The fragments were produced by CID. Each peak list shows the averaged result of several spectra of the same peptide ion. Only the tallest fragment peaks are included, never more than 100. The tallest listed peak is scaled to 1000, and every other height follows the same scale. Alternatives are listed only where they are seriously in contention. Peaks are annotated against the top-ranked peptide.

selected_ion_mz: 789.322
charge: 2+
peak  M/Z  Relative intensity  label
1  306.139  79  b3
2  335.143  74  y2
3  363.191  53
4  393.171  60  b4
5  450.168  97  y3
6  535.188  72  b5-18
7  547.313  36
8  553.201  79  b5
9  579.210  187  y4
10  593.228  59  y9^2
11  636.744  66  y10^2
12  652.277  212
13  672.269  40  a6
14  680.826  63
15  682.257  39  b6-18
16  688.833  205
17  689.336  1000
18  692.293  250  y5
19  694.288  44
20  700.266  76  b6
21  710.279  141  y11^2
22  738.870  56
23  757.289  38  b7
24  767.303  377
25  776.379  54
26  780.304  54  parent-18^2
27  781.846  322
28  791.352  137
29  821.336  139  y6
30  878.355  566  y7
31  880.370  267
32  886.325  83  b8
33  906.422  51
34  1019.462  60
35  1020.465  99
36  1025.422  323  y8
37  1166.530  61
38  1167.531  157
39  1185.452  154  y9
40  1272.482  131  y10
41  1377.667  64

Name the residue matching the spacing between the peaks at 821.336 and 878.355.
The residue matching the gap of 57.019 is glycine (G), residue mass 57.021.

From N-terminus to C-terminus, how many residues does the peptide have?
Peptide length = 13 residues.

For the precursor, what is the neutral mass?
The expression (m/z − 1.00728) × 2 evaluates to 1576.629 Da.

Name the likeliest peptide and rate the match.
SAFSC[Carbamidomethyl]FGELEDC[Carbamidomethyl]R (99%)